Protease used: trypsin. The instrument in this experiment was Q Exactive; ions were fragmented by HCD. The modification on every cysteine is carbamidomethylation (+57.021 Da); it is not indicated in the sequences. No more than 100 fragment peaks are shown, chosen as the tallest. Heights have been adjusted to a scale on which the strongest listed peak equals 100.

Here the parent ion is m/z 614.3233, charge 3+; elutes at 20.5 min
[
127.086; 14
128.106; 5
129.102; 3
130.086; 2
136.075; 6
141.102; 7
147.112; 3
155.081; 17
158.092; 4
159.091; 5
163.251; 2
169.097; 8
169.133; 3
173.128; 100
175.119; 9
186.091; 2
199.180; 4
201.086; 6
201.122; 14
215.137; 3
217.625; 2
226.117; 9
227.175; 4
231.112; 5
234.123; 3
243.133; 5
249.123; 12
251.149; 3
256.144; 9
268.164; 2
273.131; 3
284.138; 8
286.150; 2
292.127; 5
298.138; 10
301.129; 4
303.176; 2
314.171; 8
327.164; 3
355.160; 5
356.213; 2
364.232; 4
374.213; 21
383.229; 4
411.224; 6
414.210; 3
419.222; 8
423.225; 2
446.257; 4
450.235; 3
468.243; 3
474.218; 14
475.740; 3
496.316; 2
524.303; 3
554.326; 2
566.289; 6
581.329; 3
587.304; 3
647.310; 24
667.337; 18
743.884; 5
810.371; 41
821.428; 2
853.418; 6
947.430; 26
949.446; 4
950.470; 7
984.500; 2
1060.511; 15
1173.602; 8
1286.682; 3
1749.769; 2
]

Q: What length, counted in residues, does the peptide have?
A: Number of residues: 17.

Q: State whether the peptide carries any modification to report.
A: No, none to report.

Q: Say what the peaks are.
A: 175.119 [y1] | 303.176 [y2] | 374.213 [y3] | 647.310 [y6] | 810.371 [y7] | 947.430 [y8] | 474.218 [y8(2+)] | 1060.511 [y9] | 1173.602 [y10] | 587.304 [y10(2+)] | 1286.682 [y11] | 743.884 [y13(2+)] | 201.122 [b2] | 158.092 [y1-17] | 286.150 [y2-17] | 173.128 [a2] | 127.086 [internal-GP-28] | 141.102 [internal-PA-28] | 155.081 [internal-GP] | 169.097 [internal-PA] | 199.180 [internal-LL-28] | 201.086 [internal-AE] | 215.137 [internal-EL-28] | 226.117 [internal-GPA] | 227.175 [internal-LL] | 243.133 [internal-EL] | 251.149 [internal-LH] | 268.164 [internal-LGP] | 273.131 [internal-HY-28] | 298.138 [internal-PAE] | 301.129 [internal-HY] | 314.171 [internal-AEL] | 355.160 [internal-GPAE] | 364.232 [internal-LLH] | 411.224 [internal-PAEL] | 414.210 [internal-LHY] | 524.303 [internal-PAELL] | 136.075 [Y immonium]

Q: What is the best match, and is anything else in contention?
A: SLGPAELLLHYGTDAQR (secure)

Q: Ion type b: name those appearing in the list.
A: b2.

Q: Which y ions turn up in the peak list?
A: y1, y2, y3, y6, y7, y8, y9, y10, y11 and y13.

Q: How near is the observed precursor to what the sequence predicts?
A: The calculated m/z is 614.3232, so the error is +0.1 ppm.

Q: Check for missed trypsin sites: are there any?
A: No.